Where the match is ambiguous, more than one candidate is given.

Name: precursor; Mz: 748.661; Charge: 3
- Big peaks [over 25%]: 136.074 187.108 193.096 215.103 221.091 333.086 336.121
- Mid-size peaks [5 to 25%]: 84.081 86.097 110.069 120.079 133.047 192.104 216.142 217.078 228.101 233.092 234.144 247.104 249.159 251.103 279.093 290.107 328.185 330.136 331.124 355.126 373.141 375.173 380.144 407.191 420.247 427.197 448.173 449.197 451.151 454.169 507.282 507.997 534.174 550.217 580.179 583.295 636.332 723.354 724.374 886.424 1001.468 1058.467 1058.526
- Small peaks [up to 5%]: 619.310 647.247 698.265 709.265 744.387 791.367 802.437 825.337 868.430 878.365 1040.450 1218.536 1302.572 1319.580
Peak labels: 234.144 [y2], 420.247 [y4], 507.282 [y5], 636.332 [y6], 723.354 [y7], 886.424 [y8], 1001.468 [y9], 1058.467 [y10], 1218.536 [y11], 1319.580 [y12], 221.091 [b2], 336.121 [b3], 550.217 [b5], 216.142 [y2-18], 619.310 [y6-17], 868.430 [y8-18], 1040.450 [y10-18], 193.096 [a2], 187.108 [int. SV], 215.103 [int. DV], 233.092 [int. YS-18], 251.103 [int. YS], 328.185 [int. DVL], 330.136 [int. DVD], 333.086 [int. C(cam)GD], 380.144 [int. YSE], 84.081 [K-17 immonium], 86.097 [L/I immonium], 133.047 [C(cam) immonium], 136.074 [Y immonium]
Peptide call: GYDVDVLYTC(cam)GDYSESSVSK 0.99
PTMs: carbamidomethylation on C10
Calculated mass: 2242.9576 Da
Explained intensity: 71%
Bond coverage: 13 of 19
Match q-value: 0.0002
Measured neutral mass: 2242.961 Da
Stretches of unproven order: G1-Y2, V4-D5, V6-Y8, S17-V18, S19-K20

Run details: The protease used was trypsin.